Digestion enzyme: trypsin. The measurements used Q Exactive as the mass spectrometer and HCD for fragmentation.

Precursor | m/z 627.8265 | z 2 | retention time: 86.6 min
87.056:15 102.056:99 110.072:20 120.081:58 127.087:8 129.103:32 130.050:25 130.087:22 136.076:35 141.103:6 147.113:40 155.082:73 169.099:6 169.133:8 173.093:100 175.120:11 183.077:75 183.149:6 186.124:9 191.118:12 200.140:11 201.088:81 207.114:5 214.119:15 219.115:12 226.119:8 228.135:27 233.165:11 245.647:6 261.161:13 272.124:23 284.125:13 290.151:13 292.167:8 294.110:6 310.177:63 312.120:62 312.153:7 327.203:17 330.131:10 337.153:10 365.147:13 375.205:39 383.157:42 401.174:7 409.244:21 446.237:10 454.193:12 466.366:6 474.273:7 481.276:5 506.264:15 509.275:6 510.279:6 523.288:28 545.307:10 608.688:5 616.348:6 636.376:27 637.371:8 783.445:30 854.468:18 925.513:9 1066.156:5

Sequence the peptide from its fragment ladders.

The 2+ precursor ion, m/z 627.8265, has neutral mass 1253.638 Da.

y series (read from the C-terminus; start 19.018, water plus a proton):
y1 147.113: +128.095 = K
y2 310.177: +163.064 = Y
y3 409.244: +99.067 = V
y4 523.288: +114.044 = N
y5 636.376: +113.088 = L/I
y6 783.445: +147.069 = F
y7 854.468: +71.023 = A
y8 925.513: +71.045 = A
MH+ exceeds the last y ion by 329.13, corresponding to residues not identified by this step

b series from the N-terminal end, starting value H+ (1.007):
b2 201.088: +200.081 = perhaps A + E (order unknown)
b3 330.131: +129.043 = E
b4 401.174: +71.043 = A

Combined: <200.081>EAAFLNVYK. These steps give only the mass of each gap. Any L could be I.

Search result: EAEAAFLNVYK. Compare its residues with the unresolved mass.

The gap of 200.081 is EA, calculated 200.080.
The whole peptide comes to 1253.629 Da, against 1253.638 measured.

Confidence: very high
Assignments: {"immonium N": 87.056, "a1": 102.056, "immonium F": 120.081, "y1-18": 129.103, "y1-17": 130.087, "immonium Y": 136.076, "y1": 147.113, "a2": 173.093, "b2-18": 183.077, "internal-NV-28": 186.124, "internal-AF-28": 191.118, "internal-LN-28": 200.140, "b2": 201.088, "internal-NV": 214.119, "internal-AF": 219.115, "internal-LN": 228.135, "internal-FL-28": 233.165, "internal-FL": 261.161, "internal-AEA": 272.124, "internal-AAF": 290.151, "y2-18": 292.167, "y2": 310.177, "b3-18": 312.120, "internal-LNV": 327.203, "b3": 330.131, "internal-FLN": 375.205, "b4-18": 383.157, "b4": 401.174, "y3": 409.244, "b5-18": 454.193, "internal-FLNV": 474.273, "y4-17": 506.264, "y4": 523.288, "y5": 636.376, "y6": 783.445, "y7": 854.468, "y8": 925.513}